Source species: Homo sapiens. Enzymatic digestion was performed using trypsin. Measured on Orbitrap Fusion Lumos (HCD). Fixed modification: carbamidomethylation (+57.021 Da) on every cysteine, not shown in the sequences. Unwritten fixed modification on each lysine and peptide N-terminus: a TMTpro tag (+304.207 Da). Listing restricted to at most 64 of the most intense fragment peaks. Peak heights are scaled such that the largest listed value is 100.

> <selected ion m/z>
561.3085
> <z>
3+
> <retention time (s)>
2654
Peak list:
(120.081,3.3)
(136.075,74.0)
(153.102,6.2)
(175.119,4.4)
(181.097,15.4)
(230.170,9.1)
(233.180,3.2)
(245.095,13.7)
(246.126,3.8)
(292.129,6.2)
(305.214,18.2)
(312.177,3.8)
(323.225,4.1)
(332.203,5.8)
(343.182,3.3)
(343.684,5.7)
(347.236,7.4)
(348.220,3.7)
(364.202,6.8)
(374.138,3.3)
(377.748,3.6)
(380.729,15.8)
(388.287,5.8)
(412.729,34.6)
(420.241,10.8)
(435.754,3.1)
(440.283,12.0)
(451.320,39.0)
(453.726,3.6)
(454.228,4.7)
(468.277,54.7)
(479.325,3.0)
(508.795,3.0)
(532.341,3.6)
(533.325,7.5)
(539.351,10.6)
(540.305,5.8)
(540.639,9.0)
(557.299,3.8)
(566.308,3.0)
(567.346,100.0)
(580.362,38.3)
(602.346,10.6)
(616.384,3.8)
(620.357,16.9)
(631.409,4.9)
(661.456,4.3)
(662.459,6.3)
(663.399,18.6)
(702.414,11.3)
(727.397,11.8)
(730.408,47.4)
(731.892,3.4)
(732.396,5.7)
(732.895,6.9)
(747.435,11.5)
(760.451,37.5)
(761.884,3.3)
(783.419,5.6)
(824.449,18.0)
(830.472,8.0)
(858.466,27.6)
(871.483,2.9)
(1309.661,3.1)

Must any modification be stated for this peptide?
Reportable modification: yes; oxidation on M6.

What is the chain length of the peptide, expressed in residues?
8 amino acid residues.

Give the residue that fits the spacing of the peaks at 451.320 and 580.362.
Taking the difference yields 129.042, in agreement with glutamate (E), residue mass 129.043.

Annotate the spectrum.
* 136.075 = Imm-Y
* 245.095 = int(PM[Oxidation])
* 292.129 = int(YQ)
* 305.214 = intact tag
* 332.203 = y_3-CH4SO²⁺
* 364.202 = y_3²⁺
* 374.138 = int(PM[Oxidation]E)
* 380.729 = y_4-CH4SO²⁺
* 412.729 = y_4²⁺
* 440.283 = a_1
* 451.320 = y_1
* 468.277 = b_1
* 539.351 = a_2
* 567.346 = b_2
* 580.362 = y_2
* 663.399 = y_3-CH4SO
* 702.414 = a_3
* 727.397 = y_3
* 730.408 = b_3
* 760.451 = y_4-CH4SO
* 824.449 = y_4
* 830.472 = a_4
* 858.466 = b_4

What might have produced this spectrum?
YVYQPM[Oxidation]EK
Confidence: 99%
Alternative assignments: n/a

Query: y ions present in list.
y1, y2, y3 and y4.

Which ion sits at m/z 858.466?
You are looking at b_4 at m/z 858.466, which corresponds to the first 4 residues (YVYQ), charge 1+.